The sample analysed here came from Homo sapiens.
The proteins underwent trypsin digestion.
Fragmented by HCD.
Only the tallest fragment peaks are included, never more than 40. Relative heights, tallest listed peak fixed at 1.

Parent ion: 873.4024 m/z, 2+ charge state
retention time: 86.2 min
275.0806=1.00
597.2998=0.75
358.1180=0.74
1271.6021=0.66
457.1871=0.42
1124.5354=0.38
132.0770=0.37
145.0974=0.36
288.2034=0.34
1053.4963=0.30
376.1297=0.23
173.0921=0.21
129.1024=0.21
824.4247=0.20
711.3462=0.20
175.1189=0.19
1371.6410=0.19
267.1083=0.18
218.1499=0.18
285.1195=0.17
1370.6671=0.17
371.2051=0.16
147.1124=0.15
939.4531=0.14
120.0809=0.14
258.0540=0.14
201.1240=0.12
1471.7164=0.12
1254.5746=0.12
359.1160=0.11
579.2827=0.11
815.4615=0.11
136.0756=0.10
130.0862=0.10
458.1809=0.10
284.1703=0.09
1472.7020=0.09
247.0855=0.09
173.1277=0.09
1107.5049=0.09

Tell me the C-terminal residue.
Residue: lysine (K).

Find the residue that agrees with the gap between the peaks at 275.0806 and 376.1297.
A difference of 101.0491 is observed; it matches threonine (T), residue mass 101.0477.

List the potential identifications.
1) NC[Carbamidomethyl]TVFANDLNPESHK (confident)

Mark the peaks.
147.11 y(1)
284.17 y(2)
371.21 y(3)
597.30 y(5)
711.35 y(6)
824.42 y(7)
939.45 y(8)
1053.50 y(9)
1124.54 y(10)
1271.60 y(11)
1370.67 y(12)
1471.72 y(13)
275.08 b(2)
376.13 b(3)
129.10 y(1)-H2O
130.09 y(1)-NH3
579.28 y(5)-H2O
1107.50 y(10)-NH3
1254.57 y(11)-NH3
258.05 b(2)-NH3
358.12 b(3)-H2O
457.19 b(4)-H2O
247.09 a(2)
173.13 int. TV-CO
201.12 int. TV
120.08 Imm-F

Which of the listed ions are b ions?
b2 and b3.

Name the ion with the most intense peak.
You are looking at b(2) at m/z 275.0806, which corresponds to the first 2 residues (NC), charge 1+.

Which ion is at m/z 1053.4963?
You are looking at y(9) at m/z 1053.4963, which corresponds to the last 9 residues (NDLNPESHK), charge 1+.